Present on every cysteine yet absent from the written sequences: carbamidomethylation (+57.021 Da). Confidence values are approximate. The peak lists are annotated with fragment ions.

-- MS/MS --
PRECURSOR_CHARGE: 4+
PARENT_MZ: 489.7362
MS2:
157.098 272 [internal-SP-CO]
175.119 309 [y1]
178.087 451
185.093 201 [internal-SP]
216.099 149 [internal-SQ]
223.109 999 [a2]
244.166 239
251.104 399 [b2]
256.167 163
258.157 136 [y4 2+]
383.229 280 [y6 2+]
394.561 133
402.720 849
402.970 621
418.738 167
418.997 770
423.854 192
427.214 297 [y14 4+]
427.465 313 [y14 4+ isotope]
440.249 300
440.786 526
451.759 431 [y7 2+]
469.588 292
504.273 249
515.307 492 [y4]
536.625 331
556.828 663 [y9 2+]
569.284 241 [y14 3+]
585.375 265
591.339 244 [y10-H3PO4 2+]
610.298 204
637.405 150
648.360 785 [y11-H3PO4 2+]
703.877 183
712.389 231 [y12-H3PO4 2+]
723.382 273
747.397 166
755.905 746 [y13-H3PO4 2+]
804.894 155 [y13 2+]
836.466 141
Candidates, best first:
- YSPSQNS(ph)PIHHIPSRR [99%]
Modified residues: phosphorylation on S7
Theoretical neutral mass: 1954.9163 Da

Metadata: Species in the dataset: Saccharomyces cerevisiae and Homo sapiens. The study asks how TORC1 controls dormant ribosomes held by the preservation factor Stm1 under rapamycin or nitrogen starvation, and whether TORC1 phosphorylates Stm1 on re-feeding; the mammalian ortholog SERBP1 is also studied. The sample: extract: phosphopeptides (Fe(III)-IMAC enrichment). Mass spectrometer used: Orbitrap Fusion Lumos.